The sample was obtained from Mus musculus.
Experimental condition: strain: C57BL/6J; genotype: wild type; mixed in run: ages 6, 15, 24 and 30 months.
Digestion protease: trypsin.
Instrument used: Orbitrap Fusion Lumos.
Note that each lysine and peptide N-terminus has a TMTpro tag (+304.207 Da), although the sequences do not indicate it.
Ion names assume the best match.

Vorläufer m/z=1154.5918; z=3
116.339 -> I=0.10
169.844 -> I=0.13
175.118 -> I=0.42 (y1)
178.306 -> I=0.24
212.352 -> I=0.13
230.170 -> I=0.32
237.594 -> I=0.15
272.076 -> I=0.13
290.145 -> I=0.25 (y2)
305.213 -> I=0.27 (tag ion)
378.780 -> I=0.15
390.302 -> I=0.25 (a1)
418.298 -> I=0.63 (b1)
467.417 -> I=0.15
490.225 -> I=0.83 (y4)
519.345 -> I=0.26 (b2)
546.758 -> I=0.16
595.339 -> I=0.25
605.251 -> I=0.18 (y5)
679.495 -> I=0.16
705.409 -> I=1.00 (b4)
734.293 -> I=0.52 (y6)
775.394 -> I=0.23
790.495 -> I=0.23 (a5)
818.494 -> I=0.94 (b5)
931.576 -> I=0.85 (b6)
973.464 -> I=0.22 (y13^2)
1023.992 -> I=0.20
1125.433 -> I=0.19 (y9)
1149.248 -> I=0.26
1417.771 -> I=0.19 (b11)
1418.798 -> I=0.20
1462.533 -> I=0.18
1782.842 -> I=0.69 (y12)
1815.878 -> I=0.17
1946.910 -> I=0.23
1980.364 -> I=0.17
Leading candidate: ITADLLSNGIDVYPQKEFDEDAEDR (99%)
Formula: C139[13C]14H239N33[15N]4O53
Precursor mass error: +1.2 ppm
Share of listed intensity explained: 68%
Bond coverage: 14 of 24
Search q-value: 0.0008
Protein: Septin-9 (Septin9, Q80UG5)
Taxon: Mus musculus
Stretches of unproven order: A3-D4, S7-D11, P14-K16, E17-D19, A22-E23